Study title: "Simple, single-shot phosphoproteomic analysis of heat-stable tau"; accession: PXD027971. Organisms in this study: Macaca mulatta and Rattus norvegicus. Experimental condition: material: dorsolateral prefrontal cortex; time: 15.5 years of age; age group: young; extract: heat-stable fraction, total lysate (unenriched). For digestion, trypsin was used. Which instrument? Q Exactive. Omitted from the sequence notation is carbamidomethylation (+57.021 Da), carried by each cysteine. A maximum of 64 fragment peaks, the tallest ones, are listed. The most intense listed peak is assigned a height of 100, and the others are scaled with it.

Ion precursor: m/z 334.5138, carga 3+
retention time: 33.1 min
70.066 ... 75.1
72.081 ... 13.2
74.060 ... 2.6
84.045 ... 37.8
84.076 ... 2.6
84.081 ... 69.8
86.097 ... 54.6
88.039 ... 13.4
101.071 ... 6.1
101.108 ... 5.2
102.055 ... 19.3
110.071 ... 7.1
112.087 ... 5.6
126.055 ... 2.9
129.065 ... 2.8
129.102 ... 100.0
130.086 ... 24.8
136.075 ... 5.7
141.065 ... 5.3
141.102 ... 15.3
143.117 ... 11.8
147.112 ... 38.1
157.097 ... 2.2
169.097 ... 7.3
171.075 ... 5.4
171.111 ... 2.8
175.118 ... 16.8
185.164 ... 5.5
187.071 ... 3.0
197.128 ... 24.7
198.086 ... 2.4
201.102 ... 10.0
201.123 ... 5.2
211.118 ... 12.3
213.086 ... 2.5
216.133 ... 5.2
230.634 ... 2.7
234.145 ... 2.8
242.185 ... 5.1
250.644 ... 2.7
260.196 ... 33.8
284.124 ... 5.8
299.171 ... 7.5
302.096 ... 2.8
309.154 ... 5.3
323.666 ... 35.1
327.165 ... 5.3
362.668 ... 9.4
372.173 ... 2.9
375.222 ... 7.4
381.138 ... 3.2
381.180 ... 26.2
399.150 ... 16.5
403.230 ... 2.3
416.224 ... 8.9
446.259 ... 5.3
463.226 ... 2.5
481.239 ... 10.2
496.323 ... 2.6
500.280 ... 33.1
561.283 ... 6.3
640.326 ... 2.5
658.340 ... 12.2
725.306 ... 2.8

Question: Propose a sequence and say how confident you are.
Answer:
- QSKPGEDLK (prob. 0.99)

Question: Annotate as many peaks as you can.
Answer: 70.066 P immonium, 74.060 y1²⁺, 84.045 E-H2O immonium, 84.081 K-NH3 immonium, 86.097 L/I immonium, 88.039 D immonium, 101.071 a1, 101.108 K immonium, 102.055 E immonium, 129.102 y1-H2O, 130.086 y1-NH3, 147.112 y1, 198.086 b2-H2O, 242.185 y2-H2O, 260.196 y2, 284.124 internal-PGE, 302.096 internal-GED, 327.165 b3-NH3, 362.668 b7-H2O²⁺, 375.222 y3, 399.150 internal-PGED, 481.239 b5-NH3, 561.283 y5, 640.326 y6-H2O, 658.340 y6, 725.306 b7-NH3

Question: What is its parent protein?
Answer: Microtubule-associated protein (MAP2, F6Y384, Macaca mulatta), residues 185 to 193; it is shared, with other genes numbering 1.